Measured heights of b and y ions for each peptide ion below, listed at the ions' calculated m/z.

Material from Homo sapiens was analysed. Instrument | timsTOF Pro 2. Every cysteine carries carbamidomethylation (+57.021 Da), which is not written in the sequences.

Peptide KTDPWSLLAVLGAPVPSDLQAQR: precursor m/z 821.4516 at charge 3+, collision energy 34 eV
(358.174, 191) b6++
(457.738, 458) y8++
(502.273, 358) y4
(506.777, 291) b9++
(507.272, 533) y9++
(555.799, 708) y10++
(556.311, 533) b10++
(612.853, 491) b11++
(615.357, 316) y5
(641.364, 283) b12++
(676.882, 358) b13++
(725.409, 200) b14++
(725.904, 833) y14++
(817.416, 266) y7
(828.425, 100) b7
(914.469, 999) y8
(941.509, 533) b8
(1012.546, 83) b9
(1013.537, 266) y9
(1045.070, 191) b20++
(1059.589, 266) y20++
(1110.590, 674) y10
(1111.615, 466) b10
(1181.627, 216) y11
(1224.699, 391) b11
(1238.649, 83) y12
(1281.720, 83) b12
(1352.757, 325) b13
(1548.878, 233) b15

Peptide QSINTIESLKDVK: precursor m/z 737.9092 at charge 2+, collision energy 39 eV
(329.182, 587) b3
(361.208, 986) y3
(443.225, 437) b4
(489.303, 137) y4
(544.273, 562) b5
(689.419, 687) y6
(786.399, 150) b7
(818.462, 999) y7
(931.546, 125) y8
(1032.594, 762) y9
(1146.636, 387) y10
(1229.637, 275) b11
(1259.721, 462) y11
(1346.753, 275) y12

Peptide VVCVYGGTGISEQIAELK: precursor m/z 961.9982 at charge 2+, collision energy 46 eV
(260.197, 571) y2
(359.175, 999) b3
(389.239, 321) y3
(458.243, 416) b4
(621.307, 131) b5
(735.349, 416) b7
(893.419, 274) b9
(917.494, 274) y8
(1030.578, 119) y9
(1087.599, 131) y10
(1188.647, 404) y11
(1245.668, 131) y12
(1302.690, 119) y13
(1465.753, 476) y14
(1564.822, 309) y15

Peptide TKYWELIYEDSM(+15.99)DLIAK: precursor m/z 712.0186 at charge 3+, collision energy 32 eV
(393.213, 147) b3
(411.213, 764) b6++
(444.318, 191) y4
(519.245, 999) y9++
(549.287, 411) b8++
(559.345, 691) y5
(579.293, 176) b4
(600.776, 823) y10++
(657.318, 749) y11++
(706.380, 955) y6
(708.335, 162) b5
(793.412, 588) y7
(821.419, 632) b6
(902.411, 705) b14++
(908.439, 411) y8
(934.503, 691) b7
(1017.000, 162) y16++
(1037.482, 455) y9
(1097.567, 338) b8
(1200.545, 367) y10
(1313.629, 338) y11
(1341.636, 323) b10

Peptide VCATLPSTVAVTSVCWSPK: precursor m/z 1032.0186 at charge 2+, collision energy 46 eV
(244.166, 158) y2
(260.106, 69) b2
(331.143, 76) b3
(331.198, 69) y3
(432.191, 469) b4
(517.277, 682) y4
(545.275, 999) b5
(677.308, 351) y5
(729.360, 310) b7
(776.376, 145) y6
(830.408, 214) b8
(863.408, 138) y7
(929.476, 96) b9
(964.456, 682) y8
(1063.524, 186) y9
(1134.561, 248) y10
(1233.630, 69) y11
(1287.661, 145) b13
(1334.677, 165) y12
(1421.709, 172) y13
(1518.762, 441) y14
(1631.846, 358) y15

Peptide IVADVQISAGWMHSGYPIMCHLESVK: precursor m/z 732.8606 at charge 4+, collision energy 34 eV
(399.224, 567) b4
(462.256, 149) y4
(575.340, 760) y5
(717.349, 373) y12++
(829.395, 462) y14++
(858.414, 835) b16++
(872.429, 805) y7
(1003.470, 194) y8
(1051.984, 403) y18++
(1095.500, 999) y19++
(1152.042, 164) y20++
(1216.071, 641) y21++
(1520.724, 149) y13

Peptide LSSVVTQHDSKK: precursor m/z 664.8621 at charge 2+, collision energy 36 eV
(201.123, 413) b2
(362.240, 518) y3
(387.224, 210) b4
(477.267, 969) y4
(486.292, 398) b5
(587.340, 398) b6
(614.326, 631) y5
(742.384, 436) y6
(843.432, 999) y7
(852.457, 90) b8
(942.500, 879) y8
(967.484, 360) b9
(1041.569, 308) y9
(1054.516, 158) b10
(1128.601, 376) y10
(1182.611, 323) b11
(1215.633, 398) y11

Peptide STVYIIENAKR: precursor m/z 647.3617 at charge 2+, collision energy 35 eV
(488.294, 587) y4
(617.337, 999) y5
(730.421, 190) y6
(843.505, 349) y7
(1006.568, 587) y8
(1105.636, 380) y9

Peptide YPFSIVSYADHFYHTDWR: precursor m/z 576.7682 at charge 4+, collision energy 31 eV
(361.198, 488) y2
(495.224, 222) b4
(581.265, 289) y8++
(707.376, 733) b6
(714.332, 466) y5
(714.335, 999) b12++
(1065.473, 222) b17++
(1143.536, 577) b10

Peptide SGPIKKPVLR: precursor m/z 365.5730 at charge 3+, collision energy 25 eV
(242.114, 717) b3
(288.203, 999) y2
(354.724, 510) b7++
(387.271, 261) y3
(475.829, 608) y8++
(484.324, 521) y4
(612.419, 467) y5
(740.514, 652) y6

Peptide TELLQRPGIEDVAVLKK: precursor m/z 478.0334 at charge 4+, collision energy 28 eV
(388.292, 999) y3
(457.266, 402) b4
(558.397, 239) y5
(585.324, 358) b5
(657.466, 478) y6
(783.472, 109) y14++
(1252.653, 250) b11

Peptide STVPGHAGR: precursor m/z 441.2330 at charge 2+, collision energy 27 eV
(232.140, 46) y2
(303.178, 98) y3
(440.236, 57) y4
(497.258, 247) y5
(579.289, 13) b6
(594.311, 999) y6
(650.326, 24) b7
(693.379, 53) y7

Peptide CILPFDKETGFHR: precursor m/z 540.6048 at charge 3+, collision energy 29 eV
(274.122, 105) b2
(312.178, 61) y2
(387.206, 109) b3
(437.728, 244) b7++
(437.730, 414) y7++
(459.246, 257) y3
(484.259, 118) b4
(495.244, 188) y8++
(516.268, 113) y4
(568.778, 362) y9++
(617.304, 951) y10++
(617.315, 999) y5
(673.846, 218) y11++
(730.388, 179) y12++
(746.354, 205) b6
(746.358, 362) y6
(874.449, 275) b7
(874.453, 262) y7
(989.480, 179) y8
(1136.548, 100) y9
(1233.601, 52) y10